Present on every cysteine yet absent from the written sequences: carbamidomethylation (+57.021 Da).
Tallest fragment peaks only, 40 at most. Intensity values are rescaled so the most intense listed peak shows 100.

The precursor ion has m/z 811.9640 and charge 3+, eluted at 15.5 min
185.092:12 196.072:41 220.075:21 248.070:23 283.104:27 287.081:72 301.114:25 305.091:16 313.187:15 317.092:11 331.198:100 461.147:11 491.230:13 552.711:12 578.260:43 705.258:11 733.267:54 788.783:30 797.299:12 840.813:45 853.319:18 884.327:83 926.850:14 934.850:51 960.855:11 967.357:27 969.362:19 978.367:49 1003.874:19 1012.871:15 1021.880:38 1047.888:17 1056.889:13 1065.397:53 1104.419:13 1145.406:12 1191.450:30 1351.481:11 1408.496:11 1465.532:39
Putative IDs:
1) GSCSSSTSSQGGCSHNCDSCPSK [0.99]
Mods: only the fixed ones
Molecular formula: C87H140N32O42S4
Cleavages seen: 18 of 22
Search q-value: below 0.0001
Protein match: Cytosolic Fe-S cluster assembly factor NUBP1 homolog (EHI_047750, C4M7W7)
Residues: 36-58
Taxon: Entamoeba histolytica
Observed mass: 2432.870 Da
Order not shown by the fragments: G1-S2, C17-D18, P21-K23
Marked peaks:
m/z 185.092: int(PS)
m/z 220.075: int(SC-28)
m/z 248.070: int(SC)
m/z 287.081: b3-18
m/z 305.091: b3
m/z 313.187: y3-18
m/z 331.198: y3
m/z 461.147: b5-18
m/z 491.230: y4
m/z 552.711: y9(2+)
m/z 578.260: y5
m/z 733.267: y13(2+)
m/z 788.783: y14-17(2+)
m/z 797.299: y14(2+)
m/z 840.813: y15(2+)
m/z 853.319: y7
m/z 884.327: y16(2+)
m/z 934.850: y17(2+)
m/z 967.357: y8
m/z 969.362: b10
m/z 978.367: y18(2+)
m/z 1012.871: y19-18(2+)
m/z 1021.880: y19(2+)
m/z 1056.889: y20-17(2+)
m/z 1065.397: y20(2+)
m/z 1104.419: y9
m/z 1145.406: y21(2+)
m/z 1191.450: y10
m/z 1351.481: y11
m/z 1408.496: y12
m/z 1465.532: y13

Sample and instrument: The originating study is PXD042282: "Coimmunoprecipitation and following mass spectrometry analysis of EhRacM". Origin (species): Entamoeba histolytica HM-1:IMSS. Sample details: strain: HM-1:IMSS; material: trophozoites; genotype: empty vector (pEhEx-HA mock); treatment: DSP crosslinking; medium: BIS medium; extract: anti-HA co-immunoprecipitation eluate. Cleaved with trypsin. Spectra were acquired on Orbitrap Fusion Lumos.